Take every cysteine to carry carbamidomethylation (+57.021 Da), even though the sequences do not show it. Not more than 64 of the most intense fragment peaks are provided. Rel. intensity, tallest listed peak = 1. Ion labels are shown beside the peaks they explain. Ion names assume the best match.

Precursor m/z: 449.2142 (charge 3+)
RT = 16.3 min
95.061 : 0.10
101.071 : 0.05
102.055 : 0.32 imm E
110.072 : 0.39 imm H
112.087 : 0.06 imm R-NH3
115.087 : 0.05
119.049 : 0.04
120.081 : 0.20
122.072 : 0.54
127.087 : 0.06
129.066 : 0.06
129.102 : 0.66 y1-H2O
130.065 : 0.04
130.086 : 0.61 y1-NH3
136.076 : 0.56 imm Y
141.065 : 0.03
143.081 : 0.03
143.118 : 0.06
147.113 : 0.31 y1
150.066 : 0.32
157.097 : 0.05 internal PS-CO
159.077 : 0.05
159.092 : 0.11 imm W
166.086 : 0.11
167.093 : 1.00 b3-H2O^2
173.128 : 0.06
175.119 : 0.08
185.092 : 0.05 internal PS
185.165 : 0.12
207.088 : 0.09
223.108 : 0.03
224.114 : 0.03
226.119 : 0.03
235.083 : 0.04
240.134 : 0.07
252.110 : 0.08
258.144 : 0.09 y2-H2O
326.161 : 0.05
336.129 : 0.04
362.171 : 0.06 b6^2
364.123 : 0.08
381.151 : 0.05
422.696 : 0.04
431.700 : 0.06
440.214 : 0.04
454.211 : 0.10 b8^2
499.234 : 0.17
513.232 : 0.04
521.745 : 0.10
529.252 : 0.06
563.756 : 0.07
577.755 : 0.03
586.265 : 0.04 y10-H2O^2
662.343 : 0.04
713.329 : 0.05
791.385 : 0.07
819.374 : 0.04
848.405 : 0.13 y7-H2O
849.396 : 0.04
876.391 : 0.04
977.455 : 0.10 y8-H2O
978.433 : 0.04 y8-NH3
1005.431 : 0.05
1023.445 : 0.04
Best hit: RHGEWGPSYEK
Match probability: 0.85
Modifications: none | Chemical formula: C60H84N18O18 | Precursor mass error: -0.2 ppm | Bond coverage: 3 of 10 | Neutral mass: 1344.621 Da | Order taken from the database: R1-G6, P7-S8, Y9-E10

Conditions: The protein sample was treated with trypsin for digestion. Note that fragmentation was by HCD.